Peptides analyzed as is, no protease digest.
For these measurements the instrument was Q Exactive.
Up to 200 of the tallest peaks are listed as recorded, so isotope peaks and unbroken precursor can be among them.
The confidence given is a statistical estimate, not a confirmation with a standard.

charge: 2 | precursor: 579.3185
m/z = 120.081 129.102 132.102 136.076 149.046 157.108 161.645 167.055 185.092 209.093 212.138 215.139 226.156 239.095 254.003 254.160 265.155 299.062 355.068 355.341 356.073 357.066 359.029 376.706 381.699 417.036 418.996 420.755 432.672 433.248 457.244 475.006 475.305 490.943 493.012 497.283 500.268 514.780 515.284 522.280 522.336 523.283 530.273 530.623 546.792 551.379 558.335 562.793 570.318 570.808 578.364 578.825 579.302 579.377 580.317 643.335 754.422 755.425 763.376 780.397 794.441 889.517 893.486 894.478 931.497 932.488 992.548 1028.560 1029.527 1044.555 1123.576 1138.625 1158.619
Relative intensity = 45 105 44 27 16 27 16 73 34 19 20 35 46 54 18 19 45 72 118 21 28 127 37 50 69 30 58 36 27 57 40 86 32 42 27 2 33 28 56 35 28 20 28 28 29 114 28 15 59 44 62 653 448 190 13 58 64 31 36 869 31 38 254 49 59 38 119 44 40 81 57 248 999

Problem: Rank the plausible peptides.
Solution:
- KPSQTTHIVF (99%)

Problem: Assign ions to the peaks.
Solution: imm. F = 120.081, b2 = 226.156, y2 = 265.155, b7-H2O²⁺ = 381.699, y4-H2O = 497.283, prec-H2O²⁺ = 570.318, prec-NH3²⁺ = 570.808, b6 = 643.335, b7-NH3 = 763.376, b7 = 780.397, b8 = 893.486, y8 = 932.488, b9 = 992.548, y9 = 1029.527

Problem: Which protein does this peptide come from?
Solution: Phospholipase DDHD1 (DDHD1, Q8NEL9), residues 401 to 410.

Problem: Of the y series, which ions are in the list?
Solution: y2, y8 and y9.

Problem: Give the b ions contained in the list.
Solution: b2, b6, b7, b8 and b9.

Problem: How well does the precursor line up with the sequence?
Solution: The error is -1.4 ppm relative to the theoretical m/z of 579.3193.